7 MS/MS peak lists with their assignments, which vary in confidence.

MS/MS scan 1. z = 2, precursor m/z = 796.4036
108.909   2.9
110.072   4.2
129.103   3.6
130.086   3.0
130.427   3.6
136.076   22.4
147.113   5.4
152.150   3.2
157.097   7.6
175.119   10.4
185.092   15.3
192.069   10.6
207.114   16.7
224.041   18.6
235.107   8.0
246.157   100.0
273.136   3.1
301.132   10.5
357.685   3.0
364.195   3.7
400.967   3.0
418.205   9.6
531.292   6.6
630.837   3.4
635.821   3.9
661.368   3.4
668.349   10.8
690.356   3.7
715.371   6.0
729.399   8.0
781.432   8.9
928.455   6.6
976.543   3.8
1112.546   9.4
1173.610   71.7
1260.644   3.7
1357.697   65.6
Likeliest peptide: YAPSPTGHLHIGN[Deamidated]AR
Probability: 99%
Close rivals: none
Chemical formula: C70H106N22O21
Order not fixed by the main ion series: Y1-A2, P5-H8, G12-N13
Assignments: imm. H (110.072), imm. Y (136.076), internal PS-CO (157.097), y1 (175.119), internal PS (185.092), a2 (207.114), b2 (235.107), y2 (246.157), y4 (418.205), y5 (531.292), y6 (668.349), y7 (781.432), y11 (1173.610), y12 (1260.644), y13 (1357.697)

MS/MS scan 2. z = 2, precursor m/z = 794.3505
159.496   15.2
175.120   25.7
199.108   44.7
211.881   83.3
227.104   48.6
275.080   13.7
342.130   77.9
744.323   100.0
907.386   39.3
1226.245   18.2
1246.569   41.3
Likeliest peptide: PEDPELYPGGENDR
Probability: 90%
Close rivals: none
Chemical formula: C67H98N18O27
Order not fixed by the main ion series: P1-E2, P4-L6, P8-D13
Assignments: y1 (175.120), a2 (199.108), b2 (227.104), b3 (342.130), y7 (744.323), y8 (907.386), y11 (1246.569)

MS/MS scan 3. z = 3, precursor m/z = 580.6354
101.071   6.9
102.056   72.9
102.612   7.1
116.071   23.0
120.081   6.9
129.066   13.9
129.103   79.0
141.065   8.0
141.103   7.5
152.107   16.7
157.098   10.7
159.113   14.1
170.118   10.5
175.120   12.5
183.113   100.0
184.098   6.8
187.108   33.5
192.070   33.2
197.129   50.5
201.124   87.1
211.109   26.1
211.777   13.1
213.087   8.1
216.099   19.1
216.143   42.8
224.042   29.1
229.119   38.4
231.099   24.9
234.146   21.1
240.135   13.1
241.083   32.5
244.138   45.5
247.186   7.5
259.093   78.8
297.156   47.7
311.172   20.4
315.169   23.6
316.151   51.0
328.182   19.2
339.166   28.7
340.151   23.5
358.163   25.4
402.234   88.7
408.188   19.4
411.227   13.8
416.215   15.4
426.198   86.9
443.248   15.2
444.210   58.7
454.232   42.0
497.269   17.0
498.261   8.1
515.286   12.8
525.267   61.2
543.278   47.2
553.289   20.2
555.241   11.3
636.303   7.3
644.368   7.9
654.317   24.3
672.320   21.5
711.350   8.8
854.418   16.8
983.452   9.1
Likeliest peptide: GRNPQTGE[Methyl]EIEIPASK
Probability: 35%
Close rivals: something else (65%)
Assignments: imm. Q (101.071), imm. E (102.056), y1-H2O (129.103), y2 (234.146), y4 (402.234), y9 2+ (515.286), b5 (553.289), y6 (644.368), b7 (711.350), b8 (854.418), b9 (983.452)

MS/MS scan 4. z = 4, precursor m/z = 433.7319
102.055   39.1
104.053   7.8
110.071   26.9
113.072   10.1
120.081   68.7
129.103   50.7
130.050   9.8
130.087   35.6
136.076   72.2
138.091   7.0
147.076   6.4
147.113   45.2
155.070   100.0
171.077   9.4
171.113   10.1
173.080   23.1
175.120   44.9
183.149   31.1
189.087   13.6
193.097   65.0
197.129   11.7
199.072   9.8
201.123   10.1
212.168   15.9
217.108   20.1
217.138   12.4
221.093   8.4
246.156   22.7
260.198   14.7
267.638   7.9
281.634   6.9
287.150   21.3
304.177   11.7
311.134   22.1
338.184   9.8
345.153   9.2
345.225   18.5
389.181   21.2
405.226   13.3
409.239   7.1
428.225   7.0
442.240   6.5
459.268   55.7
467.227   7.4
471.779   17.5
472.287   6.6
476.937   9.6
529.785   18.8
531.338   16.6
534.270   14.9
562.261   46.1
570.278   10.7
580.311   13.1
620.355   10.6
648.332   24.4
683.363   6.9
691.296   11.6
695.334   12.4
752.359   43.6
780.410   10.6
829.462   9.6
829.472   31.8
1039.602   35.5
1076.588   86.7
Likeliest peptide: FREEEPIHRFELK at M+2
Probability: 99%
Close rivals: none
Chemical formula: C79H120N22O22
Order not fixed by the main ion series: F1-R2, H8-E11
Assignments: imm. E (102.055), imm. H (110.071), imm. F (120.081), y1-H2O (129.103), y1-NH3 (130.087), y1 (147.113), y2 (260.198), b4 2+ (281.634), b2-NH3 (287.150), b2 (304.177), a3 (405.226), y7 2+ (471.779), a4 (534.270), b4 (562.261), internal HRFE (570.278), b5 (691.296), internal PIHRFE (780.410), y6 (829.472), y8 (1039.602)

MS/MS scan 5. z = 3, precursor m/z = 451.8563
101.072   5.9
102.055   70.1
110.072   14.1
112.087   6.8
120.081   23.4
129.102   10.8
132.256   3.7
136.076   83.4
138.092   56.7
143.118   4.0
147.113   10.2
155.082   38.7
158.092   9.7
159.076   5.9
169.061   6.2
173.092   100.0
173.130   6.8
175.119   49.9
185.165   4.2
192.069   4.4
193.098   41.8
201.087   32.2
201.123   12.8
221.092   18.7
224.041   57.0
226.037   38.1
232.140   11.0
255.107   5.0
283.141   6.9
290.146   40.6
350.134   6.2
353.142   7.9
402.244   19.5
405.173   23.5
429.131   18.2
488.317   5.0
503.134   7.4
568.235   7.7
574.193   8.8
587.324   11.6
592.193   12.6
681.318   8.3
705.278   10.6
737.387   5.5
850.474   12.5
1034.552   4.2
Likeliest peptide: AEGYEVLYDDR + an aluminium ion in place of three protons (+23.958 Da) (site open)
Probability: 90%
Close rivals: none
Assignments: imm. E (102.055), imm. R-NH3 (112.087), imm. Y (136.076), y1-NH3 (158.092), a2 (173.092), y1 (175.119), internal GY-CO (193.098), b2 (201.087), internal GY (221.092), y2 (290.146), internal EGY (350.134), y5 2+ (353.142), y3 (429.131), y9-H2O 2+ (568.235), y4 (592.193), y5 (705.278)

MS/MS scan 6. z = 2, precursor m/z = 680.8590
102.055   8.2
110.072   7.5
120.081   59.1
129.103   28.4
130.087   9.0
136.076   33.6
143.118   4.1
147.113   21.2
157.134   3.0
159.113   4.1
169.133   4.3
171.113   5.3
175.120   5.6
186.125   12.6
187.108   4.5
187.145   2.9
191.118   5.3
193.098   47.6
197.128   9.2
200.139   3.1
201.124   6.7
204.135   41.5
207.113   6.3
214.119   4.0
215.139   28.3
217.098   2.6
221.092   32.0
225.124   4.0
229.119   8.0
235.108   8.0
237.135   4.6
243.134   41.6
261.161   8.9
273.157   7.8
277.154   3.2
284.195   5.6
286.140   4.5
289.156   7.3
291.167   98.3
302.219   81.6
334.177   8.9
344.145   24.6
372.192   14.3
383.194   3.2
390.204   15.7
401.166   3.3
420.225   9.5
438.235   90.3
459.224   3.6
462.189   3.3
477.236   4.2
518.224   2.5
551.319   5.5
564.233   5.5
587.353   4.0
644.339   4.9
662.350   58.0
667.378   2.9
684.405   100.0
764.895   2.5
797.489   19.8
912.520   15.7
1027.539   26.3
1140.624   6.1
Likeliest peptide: GYLDDIPVADIR[Methyl]
Probability: 35%
Close rivals: GYLDDIPVAD[Methyl]IR (35%); something else (30%)
Too few site-determining ions to place the modification firmly.
Assignments for the first candidate: imm. Y (136.076), a2 (193.098), b2 (221.092), internal VAD (286.140), y2 (302.219), b3 (334.177), internal LDD (344.145), internal PVAD (383.194), b5 (564.233), y5 (587.353), y6-NH3 (667.378), y6 (684.405), y7 (797.489), y8 (912.520), y9 (1027.539), y10 (1140.624)

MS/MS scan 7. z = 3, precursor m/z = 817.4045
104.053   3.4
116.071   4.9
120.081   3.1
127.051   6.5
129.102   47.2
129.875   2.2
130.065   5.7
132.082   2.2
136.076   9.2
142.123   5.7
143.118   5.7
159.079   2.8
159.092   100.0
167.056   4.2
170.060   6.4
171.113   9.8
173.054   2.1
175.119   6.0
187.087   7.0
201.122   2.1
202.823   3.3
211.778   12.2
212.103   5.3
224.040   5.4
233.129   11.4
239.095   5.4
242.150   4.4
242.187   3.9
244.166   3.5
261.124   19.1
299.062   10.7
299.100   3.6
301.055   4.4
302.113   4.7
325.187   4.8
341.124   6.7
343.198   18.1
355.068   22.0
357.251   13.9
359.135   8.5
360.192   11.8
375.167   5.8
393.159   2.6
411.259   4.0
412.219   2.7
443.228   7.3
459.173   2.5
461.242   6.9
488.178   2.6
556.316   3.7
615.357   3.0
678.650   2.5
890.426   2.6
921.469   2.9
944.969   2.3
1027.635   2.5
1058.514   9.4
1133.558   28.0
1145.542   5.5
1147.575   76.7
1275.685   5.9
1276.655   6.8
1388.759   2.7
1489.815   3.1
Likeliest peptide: GDWENPYVTLKPEYE[Methyl]AQQIR
Probability: 80%
Close rivals: GDWENPYVTLKPE[Methyl]YEAQQIR (5%); something else (15%)
Too few site-determining ions to place the modification firmly.
Assignments for the first candidate: imm. Y (136.076), imm. W (159.092), b2 (173.054), y1 (175.119), b3-H2O (341.124), b3 (359.135), internal PYV (360.192), internal NPY (375.167), y7 2+ (461.242), b4 (488.178), y5 (615.357), y7 (921.469), y9 (1147.575), y10 (1275.685), y11 (1388.759), y12 (1489.815)

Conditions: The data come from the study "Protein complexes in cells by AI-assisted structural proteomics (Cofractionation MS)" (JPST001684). The origin of the sample is Bacillus subtilis subsp. subtilis str. 168. Enzyme used for proteolysis: trypsin. The mass spectrometer used for acquisition was Q Exactive.